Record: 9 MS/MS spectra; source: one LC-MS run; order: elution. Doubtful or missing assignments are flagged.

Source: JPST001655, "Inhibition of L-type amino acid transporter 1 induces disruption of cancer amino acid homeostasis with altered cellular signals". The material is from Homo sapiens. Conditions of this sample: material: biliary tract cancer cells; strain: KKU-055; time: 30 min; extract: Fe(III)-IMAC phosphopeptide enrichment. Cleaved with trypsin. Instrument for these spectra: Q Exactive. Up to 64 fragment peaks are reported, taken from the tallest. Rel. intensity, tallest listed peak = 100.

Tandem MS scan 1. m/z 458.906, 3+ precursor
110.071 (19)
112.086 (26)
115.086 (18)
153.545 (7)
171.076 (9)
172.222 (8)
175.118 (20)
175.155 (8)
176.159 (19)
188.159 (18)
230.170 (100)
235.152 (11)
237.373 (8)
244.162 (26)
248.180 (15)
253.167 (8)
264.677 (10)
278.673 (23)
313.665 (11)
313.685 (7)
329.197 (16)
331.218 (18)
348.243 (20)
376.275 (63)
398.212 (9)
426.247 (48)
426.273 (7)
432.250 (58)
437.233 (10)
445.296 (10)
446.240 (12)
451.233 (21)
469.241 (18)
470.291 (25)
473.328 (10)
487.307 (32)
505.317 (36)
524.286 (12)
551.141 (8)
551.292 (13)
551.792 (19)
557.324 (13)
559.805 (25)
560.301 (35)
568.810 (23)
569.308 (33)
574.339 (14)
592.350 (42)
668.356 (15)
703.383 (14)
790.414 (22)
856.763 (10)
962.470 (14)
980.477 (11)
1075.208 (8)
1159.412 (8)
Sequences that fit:
1. (tmt)-TRS(ph)ESEK(tmt), probability 95%
Order taken from the database: S3-E4
Ions assigned: 112.086: immonium R-NH3, 230.170: whole tag, 244.162: b2 2+, 278.673: b3-H3PO4 2+, 331.218: b1, 376.275: y1, 426.247: prec-H3PO4 3+, 451.233: b6-H3PO4 2+, 470.291: b2-NH3, 487.307: y2-H2O, 505.317: y2, 574.339: y3-H2O, 592.350: y3, 703.383: y4-H2O, 790.414: y5-H3PO4

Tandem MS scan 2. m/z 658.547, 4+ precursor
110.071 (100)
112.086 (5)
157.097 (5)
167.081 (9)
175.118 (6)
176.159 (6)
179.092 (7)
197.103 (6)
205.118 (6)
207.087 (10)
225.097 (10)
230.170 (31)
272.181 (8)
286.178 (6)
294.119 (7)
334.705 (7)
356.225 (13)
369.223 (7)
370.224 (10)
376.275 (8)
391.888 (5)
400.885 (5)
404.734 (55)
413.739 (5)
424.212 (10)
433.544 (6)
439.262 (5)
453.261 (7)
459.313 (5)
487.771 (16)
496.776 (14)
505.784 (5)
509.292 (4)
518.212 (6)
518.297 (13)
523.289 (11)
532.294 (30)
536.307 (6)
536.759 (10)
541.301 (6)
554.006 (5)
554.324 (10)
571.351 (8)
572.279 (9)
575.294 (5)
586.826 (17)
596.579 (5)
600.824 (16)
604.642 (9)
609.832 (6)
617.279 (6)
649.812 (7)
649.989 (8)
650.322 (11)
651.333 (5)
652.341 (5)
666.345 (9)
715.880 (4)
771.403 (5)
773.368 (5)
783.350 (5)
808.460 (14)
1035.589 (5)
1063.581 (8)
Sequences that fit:
1. (tmt)-RGQPAS(ph)PSAHMVSHSHS(ph)PSVVS, probability 50%
2. (tmt)-RGQPAS(ph)PSAHMVS(ph)HSHSPSVVS, probability 20%
3. (tmt)-RGQPAS(ph)PSAHMVSHS(ph)HSPSVVS, probability 20%
4. (tmt)-RGQPAS(ph)PSAHMVSHSHSPS(ph)VVS, probability 10%
From protein: Transcription cofactor vestigial-like protein 4 (VGLL4, Q14135)
Ions assigned, taking the likeliest candidate: 110.071: immonium H, 112.086: immonium R-NH3, 197.103: int. SH-CO, 205.118: y2, 207.087: int. SH-H2O, 225.097: int. SH, 230.170: whole tag, 286.178: b3 2+, 334.705: b4 2+, 370.224: b5 2+, 404.734: b6-H3PO4 2+, 433.544: b10 3+, 453.261: b7-H3PO4 2+, 496.776: b8-H3PO4 2+, 532.294: b9-H3PO4 2+, 536.759: b8-H2O 2+, 554.324: b3-NH3, 571.351: b3, 572.279: b9-H2O 2+, 600.824: b10-H3PO4 2+, 649.812: b10 2+, 666.345: b11-H3PO4 2+, 715.880: b12-H3PO4 2+, 808.460: b6-H3PO4, 1063.581: b9-H3PO4

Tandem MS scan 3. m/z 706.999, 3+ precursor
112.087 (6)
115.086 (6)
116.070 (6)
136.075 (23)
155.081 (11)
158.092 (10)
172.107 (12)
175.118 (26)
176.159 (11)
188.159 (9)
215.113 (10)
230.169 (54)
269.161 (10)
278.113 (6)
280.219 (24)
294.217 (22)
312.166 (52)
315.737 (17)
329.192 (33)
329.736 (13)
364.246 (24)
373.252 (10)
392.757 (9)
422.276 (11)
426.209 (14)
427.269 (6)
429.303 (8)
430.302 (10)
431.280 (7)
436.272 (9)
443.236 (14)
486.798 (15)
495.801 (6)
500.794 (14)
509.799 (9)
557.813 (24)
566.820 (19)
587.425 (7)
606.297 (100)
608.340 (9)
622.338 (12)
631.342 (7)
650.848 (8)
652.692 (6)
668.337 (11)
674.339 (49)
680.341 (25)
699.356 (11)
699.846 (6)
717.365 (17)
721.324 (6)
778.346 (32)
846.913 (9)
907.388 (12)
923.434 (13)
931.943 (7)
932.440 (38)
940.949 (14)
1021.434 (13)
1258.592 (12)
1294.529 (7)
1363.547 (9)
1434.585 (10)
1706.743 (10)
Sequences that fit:
1. (tmt)-K(tmt)AS(ph)GSENEGDYNPGR, probability 98%
From protein: DNA topoisomerase 2-beta (TOP2B, Q02880)
Order taken from the database: G4-E6, P13-G14
Ions assigned: 112.087: immonium R-NH3, 136.075: immonium Y, 155.081: int. PG, 158.092: y1-NH3, 175.118: y1, 215.113: y2-NH3, 230.169: whole tag, 278.113: int. YN, 294.217: b1 2+, 312.166: y3-NH3, 329.192: y3, 329.736: b2 2+, 364.246: b3-H3PO4 2+, 392.757: b4-H3PO4 2+, 426.209: y4-NH3, 436.272: b5-H3PO4 2+, 443.236: y4, 500.794: b6-H3PO4 2+, 557.813: b7-H3PO4 2+, 587.425: b1, 606.297: y5, 622.338: b8-H3PO4 2+, 650.848: b9-H3PO4 2+, 674.339: prec-H3PO4 3+, 721.324: y6, 778.346: y7, 846.913: b12-H3PO4 2+, 907.388: y8, 1021.434: y9, 1294.529: y12, 1363.547: y13-H3PO4, 1434.585: y14-H3PO4

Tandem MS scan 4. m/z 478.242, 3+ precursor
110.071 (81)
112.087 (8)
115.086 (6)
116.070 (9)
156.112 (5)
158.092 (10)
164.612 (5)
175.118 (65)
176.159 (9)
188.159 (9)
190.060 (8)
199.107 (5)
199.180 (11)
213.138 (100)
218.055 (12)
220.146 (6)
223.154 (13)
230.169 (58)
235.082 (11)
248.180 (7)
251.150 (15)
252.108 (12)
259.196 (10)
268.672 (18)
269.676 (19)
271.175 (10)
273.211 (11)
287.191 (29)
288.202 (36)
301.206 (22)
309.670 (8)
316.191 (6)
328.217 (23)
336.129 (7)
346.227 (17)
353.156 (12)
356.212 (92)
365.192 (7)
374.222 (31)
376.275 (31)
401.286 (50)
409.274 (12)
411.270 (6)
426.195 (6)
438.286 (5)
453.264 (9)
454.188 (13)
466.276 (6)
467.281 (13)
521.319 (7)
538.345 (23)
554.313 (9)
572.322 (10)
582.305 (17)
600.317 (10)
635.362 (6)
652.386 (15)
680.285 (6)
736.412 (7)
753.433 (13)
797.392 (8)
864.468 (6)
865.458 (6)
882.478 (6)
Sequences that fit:
1. (tmt)-GS(ph)PETNHLIR, probability 99%
From protein: Cell division cycle-associated protein 2 (CDCA2, Q69YH5)
Order taken from the database: none
Ions assigned: 110.071: immonium H, 112.087: immonium R-NH3, 158.092: y1-NH3, 175.118: y1, 223.154: int. HL-CO, 230.169: whole tag, 251.150: int. HL, 252.108: int. NH, 259.196: a1, 269.676: y4 2+, 271.175: y2-NH3, 287.191: b1, 288.202: y2, 353.156: int. TNH, 356.212: b2-H3PO4, 365.192: int. NHL, 401.286: y3, 426.195: a2, 453.264: b3-H3PO4, 454.188: b2, 521.319: y4-NH3, 538.345: y4, 582.305: b4-H3PO4, 635.362: y5-NH3, 652.386: y5, 680.285: b4, 736.412: y6-NH3, 753.433: y6, 797.392: b6-H3PO4, 864.468: y7-H2O, 865.458: y7-NH3, 882.478: y7

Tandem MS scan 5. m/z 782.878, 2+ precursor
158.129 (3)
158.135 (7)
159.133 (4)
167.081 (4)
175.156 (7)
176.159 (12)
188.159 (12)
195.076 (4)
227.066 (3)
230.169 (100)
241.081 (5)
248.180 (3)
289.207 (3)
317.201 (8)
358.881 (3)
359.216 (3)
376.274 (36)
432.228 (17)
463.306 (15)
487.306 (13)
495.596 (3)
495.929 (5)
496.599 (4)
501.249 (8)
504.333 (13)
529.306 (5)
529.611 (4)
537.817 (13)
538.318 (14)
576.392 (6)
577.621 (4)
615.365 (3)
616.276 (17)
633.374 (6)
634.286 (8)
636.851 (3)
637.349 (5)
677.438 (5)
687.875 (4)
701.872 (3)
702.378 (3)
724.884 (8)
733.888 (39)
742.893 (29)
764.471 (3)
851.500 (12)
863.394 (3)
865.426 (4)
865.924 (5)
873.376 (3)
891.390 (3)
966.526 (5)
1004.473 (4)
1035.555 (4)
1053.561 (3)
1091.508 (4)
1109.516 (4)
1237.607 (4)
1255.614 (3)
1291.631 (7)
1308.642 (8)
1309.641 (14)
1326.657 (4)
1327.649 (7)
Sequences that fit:
1. (tmt)-SDS(ph)DSSTLSK(tmt), probability 98%
From protein: Protein KIBRA (WWC1, Q8IX03)
Order taken from the database: none
Ions assigned: 230.169: whole tag, 289.207: a1, 317.201: b1, 376.274: y1, 432.228: b2, 463.306: y2, 501.249: b3-H3PO4, 576.392: y3, 616.276: b4-H3PO4, 677.438: y4, 733.888: prec-H3PO4 2+, 764.471: y5, 851.500: y6, 891.390: b7-H3PO4, 966.526: y7, 1004.473: b8-H3PO4, 1035.555: y8-H3PO4, 1091.508: b9-H3PO4

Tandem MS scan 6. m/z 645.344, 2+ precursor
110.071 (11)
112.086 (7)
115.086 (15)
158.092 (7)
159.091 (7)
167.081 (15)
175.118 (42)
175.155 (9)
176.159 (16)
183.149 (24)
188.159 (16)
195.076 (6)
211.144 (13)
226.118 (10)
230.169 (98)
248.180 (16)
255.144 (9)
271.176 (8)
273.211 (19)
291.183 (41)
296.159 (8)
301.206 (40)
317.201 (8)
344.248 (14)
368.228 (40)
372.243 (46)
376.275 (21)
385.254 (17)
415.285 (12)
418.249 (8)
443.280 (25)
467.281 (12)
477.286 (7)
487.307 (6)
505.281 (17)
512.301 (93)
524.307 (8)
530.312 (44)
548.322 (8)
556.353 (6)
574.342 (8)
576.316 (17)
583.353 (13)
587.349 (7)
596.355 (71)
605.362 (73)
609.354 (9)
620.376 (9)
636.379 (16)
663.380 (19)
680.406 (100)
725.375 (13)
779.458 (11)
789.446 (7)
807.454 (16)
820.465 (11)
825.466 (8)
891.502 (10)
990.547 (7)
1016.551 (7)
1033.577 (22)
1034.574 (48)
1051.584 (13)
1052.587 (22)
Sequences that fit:
1. (tmt)-AAAS(ph)PPTPIR, probability 99%
From protein: Isoform A of Proline/serine-rich coiled-coil protein 1 (PSRC1, Q6PGN9-2)
Order taken from the database: P6-T7, P8-I9
Ions assigned: 112.086: immonium R-NH3, 158.092: y1-NH3, 175.118: y1, 183.149: int. PI-CO, 211.144: int. PI, 230.169: whole tag, 271.176: y2-NH3, 273.211: a1, 296.159: int. PPT, 301.206: b1, 344.248: a2, 368.228: y3-NH3, 372.243: b2, 385.254: y3, 415.285: a3, 443.280: b3, 512.301: b4-H3PO4, 583.353: y5, 596.355: prec-H3PO4 2+, 609.354: b5-H3PO4, 663.380: y6-NH3, 680.406: y6, 807.454: b7-H3PO4, 820.465: y8-H3PO4, 891.502: y9-H3PO4

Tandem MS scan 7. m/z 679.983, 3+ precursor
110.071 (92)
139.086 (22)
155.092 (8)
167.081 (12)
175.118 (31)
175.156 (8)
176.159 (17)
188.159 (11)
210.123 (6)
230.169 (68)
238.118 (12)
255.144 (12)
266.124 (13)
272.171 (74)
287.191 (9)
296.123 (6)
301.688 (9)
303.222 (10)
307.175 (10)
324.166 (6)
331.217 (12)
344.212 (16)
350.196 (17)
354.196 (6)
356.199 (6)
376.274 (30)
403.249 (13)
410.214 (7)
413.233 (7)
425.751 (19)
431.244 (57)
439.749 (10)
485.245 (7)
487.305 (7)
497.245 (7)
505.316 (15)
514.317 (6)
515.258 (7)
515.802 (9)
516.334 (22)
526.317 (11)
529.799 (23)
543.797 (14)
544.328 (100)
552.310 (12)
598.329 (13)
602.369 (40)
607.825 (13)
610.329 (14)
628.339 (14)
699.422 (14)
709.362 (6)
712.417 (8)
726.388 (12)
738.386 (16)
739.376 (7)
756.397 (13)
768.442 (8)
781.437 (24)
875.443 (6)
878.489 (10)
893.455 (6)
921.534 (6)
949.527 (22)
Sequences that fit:
1. (tmt)-NSLPAS(ph)PAHQLSSS(ph)PR, probability 80%
2. (tmt)-NSLPAS(ph)PAHQLS(ph)SSPR, probability 10%
3. (tmt)-NSLPAS(ph)PAHQLSS(ph)SPR, probability 5%
From protein: Histone-lysine N-methyltransferase, H3 lysine-79 specific (DOT1L, Q8TEK3)
Ions assigned, taking the likeliest candidate: 110.071: immonium H, 175.118: y1, 230.169: whole tag, 255.144: y2-NH3, 266.124: int. HQ, 272.171: y2, 344.212: b1, 403.249: a2, 413.233: b2-H2O, 431.244: b2, 515.258: y5-H3PO4, 516.334: a3, 526.317: b3-H2O, 543.797: b9-H3PO4 2+, 544.328: b3, 607.825: b10-H3PO4 2+, 628.339: y6-H3PO4, 712.417: b5, 756.397: y7-H3PO4, 781.437: b6-H3PO4, 878.489: b7-H3PO4, 893.455: y8-H3PO4, 949.527: b8-H3PO4

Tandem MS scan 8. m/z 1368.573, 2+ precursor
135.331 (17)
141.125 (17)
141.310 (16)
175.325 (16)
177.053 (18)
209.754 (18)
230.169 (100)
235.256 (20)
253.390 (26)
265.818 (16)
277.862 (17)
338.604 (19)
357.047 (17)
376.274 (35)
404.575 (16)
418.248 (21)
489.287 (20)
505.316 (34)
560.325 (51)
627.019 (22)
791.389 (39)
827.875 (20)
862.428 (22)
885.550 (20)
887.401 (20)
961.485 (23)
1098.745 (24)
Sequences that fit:
1. (tmt)-TSAAAC(cam)AVT(ph)DLSDDS(ph)DFDEK(tmt), probability 50%
2. (tmt)-TSAAAC(cam)AVT(ph)DLS(ph)DDSDFDEK(tmt), probability 20%
3. (tmt)-TSAAAC(cam)AVTDLS(ph)DDS(ph)DFDEK(tmt), probability 15%
From protein: Something about silencing protein 10 (UTP3, Q9NQZ2)
Ions assigned, taking the likeliest candidate: 230.169: whole tag, 376.274: y1, 418.248: b2, 489.287: b3, 505.316: y2, 560.325: b4, 791.389: b6, 862.428: b7, 961.485: b8

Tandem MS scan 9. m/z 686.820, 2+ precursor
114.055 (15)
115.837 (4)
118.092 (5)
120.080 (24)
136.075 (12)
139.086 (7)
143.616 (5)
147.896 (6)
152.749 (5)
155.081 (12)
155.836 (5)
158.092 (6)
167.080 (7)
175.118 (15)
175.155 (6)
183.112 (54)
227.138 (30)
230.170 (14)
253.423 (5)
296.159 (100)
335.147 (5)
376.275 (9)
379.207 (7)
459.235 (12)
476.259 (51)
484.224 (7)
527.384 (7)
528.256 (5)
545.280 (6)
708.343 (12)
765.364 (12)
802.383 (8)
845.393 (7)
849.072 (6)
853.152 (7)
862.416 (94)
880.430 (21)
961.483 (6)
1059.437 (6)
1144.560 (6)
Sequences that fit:
1. (ac)-ALSVPGYS(ph)PGFR, probability 99%
From protein: Protein downstream neighbor of Son (DONSON, Q9NYP3)
Order taken from the database: S3-S8, G10-F11
Ions assigned: 114.055: b1, 120.080: immonium F, 136.075: immonium Y, 155.081: int. PG, 158.092: y1-NH3, 175.118: y1, 227.138: b2, 296.159: b3-H2O, 379.207: y3, 459.235: y4-NH3, 476.259: y4, 545.280: y5-H3PO4, 708.343: y6-H3PO4, 765.364: y7-H3PO4, 862.416: y8-H3PO4, 961.483: y9-H3PO4